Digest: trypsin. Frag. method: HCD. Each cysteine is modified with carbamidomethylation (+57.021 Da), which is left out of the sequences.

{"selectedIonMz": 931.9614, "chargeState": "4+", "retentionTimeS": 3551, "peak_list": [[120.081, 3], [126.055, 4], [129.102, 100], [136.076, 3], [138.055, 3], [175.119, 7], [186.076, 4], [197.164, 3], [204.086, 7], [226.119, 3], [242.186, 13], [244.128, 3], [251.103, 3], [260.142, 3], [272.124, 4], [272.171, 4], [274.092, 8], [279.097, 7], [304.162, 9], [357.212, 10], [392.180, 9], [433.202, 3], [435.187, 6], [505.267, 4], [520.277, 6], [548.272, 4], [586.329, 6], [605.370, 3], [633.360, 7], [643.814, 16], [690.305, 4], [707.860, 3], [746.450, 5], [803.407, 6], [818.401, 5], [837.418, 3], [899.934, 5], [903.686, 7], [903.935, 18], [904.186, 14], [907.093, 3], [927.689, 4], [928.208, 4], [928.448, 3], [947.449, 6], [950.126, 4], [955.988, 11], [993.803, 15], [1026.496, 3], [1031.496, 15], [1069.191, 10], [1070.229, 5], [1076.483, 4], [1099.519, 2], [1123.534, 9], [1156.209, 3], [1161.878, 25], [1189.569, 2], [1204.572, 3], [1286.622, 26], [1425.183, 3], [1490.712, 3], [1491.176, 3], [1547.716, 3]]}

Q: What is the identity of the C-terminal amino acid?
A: Arginine [R].

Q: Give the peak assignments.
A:
175.119 → y1 +R
304.162 → y2 +E
433.202 → y3 +E
690.305 → y5 +QE
818.401 → y6 +K
947.449 → y7 +E
1076.483 → y8 +E
1189.569 → y9 +L
1286.622 → y10 +P
643.814 → y10²⁺
707.860 → y11²⁺ +K
837.418 → y13²⁺ +QM
907.093 → y21³⁺
950.126 → y22³⁺ +E
993.803 → y23³⁺ +M
1031.496 → y24³⁺ +L
1069.191 → y25³⁺ +L
1123.534 → y26³⁺ +Y
1161.878 → y27³⁺ +D
1204.572 → y28³⁺ +K
903.686 → y28⁴⁺
242.186 → b2 +IK
357.212 → b3 +D
520.277 → b4 +Y
633.360 → b5 +L
746.450 → b6 +L
1026.496 → b16²⁺
927.689 → precursor-NH3⁴⁺
244.128 → int. KD
251.103 → int. DY-CO
260.142 → int. MK
279.097 → int. DY
392.180 → int. DYL
505.267 → int. DYLL
120.081 → imm. F
136.076 → imm. Y
903.935 → y28⁴⁺ isotope
904.186 → y28⁴⁺ 2nd isotope

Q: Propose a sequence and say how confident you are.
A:
- IKDYLLMEEEFIRNQEQMKPLEEKQEEER (prob. 0.99)